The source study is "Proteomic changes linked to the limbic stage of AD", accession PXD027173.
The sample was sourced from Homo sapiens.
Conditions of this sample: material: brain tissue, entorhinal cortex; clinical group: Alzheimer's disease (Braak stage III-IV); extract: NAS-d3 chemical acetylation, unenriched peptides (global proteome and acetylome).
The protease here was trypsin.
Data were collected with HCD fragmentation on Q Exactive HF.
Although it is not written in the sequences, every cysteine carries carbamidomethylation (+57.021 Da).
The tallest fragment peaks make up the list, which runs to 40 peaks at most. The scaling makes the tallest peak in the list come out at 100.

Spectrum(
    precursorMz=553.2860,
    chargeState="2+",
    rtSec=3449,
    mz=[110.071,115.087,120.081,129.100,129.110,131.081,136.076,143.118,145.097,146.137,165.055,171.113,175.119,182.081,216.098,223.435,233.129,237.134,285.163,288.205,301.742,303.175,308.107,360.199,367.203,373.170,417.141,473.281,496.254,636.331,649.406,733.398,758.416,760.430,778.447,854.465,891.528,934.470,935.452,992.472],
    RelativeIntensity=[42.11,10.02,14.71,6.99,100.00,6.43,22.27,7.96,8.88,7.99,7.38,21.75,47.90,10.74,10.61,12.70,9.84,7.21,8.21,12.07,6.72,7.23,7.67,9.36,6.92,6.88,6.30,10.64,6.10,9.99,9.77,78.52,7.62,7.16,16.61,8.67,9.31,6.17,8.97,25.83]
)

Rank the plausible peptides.
#1 IGSDPYLGQR: very strong, 99%

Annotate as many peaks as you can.
Y immonium 136.076; a2 143.118; b2 171.113; y1 175.119; y2-H2O 285.163; y2 303.175; y3 360.199; y6²⁺ 367.203; b4 373.170; y4 473.281; y6 733.398; y8 935.452; y9 992.472